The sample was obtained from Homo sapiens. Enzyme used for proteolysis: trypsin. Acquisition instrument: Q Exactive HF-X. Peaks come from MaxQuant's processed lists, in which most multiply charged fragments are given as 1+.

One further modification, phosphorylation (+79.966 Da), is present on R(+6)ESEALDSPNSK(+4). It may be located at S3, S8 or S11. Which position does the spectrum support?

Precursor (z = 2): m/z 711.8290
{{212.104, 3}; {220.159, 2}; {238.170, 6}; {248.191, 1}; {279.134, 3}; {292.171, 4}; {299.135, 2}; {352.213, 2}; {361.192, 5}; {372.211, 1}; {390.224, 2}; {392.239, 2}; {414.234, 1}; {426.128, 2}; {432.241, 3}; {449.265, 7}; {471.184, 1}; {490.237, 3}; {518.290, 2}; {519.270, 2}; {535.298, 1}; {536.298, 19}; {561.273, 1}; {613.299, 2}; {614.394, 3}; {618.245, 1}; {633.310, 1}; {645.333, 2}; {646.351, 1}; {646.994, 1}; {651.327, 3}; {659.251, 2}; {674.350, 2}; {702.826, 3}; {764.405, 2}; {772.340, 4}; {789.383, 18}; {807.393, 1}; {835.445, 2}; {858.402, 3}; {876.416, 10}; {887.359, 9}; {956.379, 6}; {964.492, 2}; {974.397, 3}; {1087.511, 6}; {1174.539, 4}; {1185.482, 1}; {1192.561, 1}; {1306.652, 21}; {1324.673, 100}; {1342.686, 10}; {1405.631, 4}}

The modified residue is S3: R(+6)ES(ph)EALDSPNSK(+4). There is a fit between y5 at 536.298, b6 at 772.340 and b7 at 887.359 and S3, and none between y5 at 536.298, b6 at 772.340 and b7 at 887.359 and S8. The modification must be on S3, not on S11, to fit y4 at 449.265, y5 at 536.298 and b7 at 887.359.

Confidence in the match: 0.99
Explained peaks: int PN at 212.104 | y2-H2O at 220.159 | y2 at 238.170 | b2 at 292.171 | int SPN at 299.135 | y3 at 352.213 | b3-H3PO4 at 361.192 | y4-NH3 at 432.241 | y4 at 449.265 | b4-H3PO4 at 490.237 | y5-H2O at 518.290 | y5-NH3 at 519.270 | y5 at 536.298 | b5-H3PO4 at 561.273 | y6-H2O at 633.310 | y6 at 651.327 | b5 at 659.251 | b6-H3PO4 at 674.350 | precursor-H2O 2+ at 702.826 | y7 at 764.405 | b6 at 772.340 | b7-H3PO4 at 789.383 | y8 at 835.445 | b8-H3PO4 at 876.416 | b7 at 887.359 | b8-H2O at 956.379 | y9 at 964.492 | b8 at 974.397 | b10-H3PO4 at 1087.511 | b11-H3PO4 at 1174.539 | b10 at 1185.482